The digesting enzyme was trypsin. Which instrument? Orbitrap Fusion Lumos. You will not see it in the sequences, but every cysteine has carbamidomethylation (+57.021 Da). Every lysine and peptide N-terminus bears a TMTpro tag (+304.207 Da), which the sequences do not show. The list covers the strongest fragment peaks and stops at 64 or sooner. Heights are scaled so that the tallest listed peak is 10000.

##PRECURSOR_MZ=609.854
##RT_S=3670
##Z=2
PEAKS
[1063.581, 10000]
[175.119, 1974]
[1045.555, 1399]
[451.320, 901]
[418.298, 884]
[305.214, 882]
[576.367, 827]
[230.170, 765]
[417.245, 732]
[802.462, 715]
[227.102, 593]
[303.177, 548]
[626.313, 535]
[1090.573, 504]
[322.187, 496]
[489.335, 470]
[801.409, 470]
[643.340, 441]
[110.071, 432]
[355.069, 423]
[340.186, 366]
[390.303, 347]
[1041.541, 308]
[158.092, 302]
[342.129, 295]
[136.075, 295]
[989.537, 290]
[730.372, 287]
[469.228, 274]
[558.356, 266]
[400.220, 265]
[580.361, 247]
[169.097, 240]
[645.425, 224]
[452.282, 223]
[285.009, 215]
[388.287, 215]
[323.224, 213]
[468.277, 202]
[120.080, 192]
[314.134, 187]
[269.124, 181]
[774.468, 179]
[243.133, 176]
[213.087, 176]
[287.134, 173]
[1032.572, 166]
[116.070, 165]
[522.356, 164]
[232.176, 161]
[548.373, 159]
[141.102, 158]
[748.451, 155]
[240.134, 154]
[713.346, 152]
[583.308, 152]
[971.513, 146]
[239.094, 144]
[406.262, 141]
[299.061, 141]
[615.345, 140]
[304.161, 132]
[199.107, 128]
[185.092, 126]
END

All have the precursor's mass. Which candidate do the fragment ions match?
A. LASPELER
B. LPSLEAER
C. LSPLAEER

Answer: A
The b and y ions that match come to 10 for A, 4 for B and 4 for C.

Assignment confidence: confident
Interpreted peaks: {"y1-NH3": 158.092, "y1": 175.119, "y2-NH3": 287.134, "y2": 304.161, "whole tag": 305.214, "internal SPE": 314.134, "internal PEL": 340.186, "a1": 390.303, "y3-NH3": 400.220, "y3": 417.245, "b1": 418.298, "internal PELE": 469.228, "b2": 489.335, "a3": 548.373, "b3-H2O": 558.356, "b3": 576.367, "y5-NH3": 626.313, "y5": 643.340, "y6-NH3": 713.346, "y6": 730.372, "a5": 774.468, "y7": 801.409, "b5": 802.462}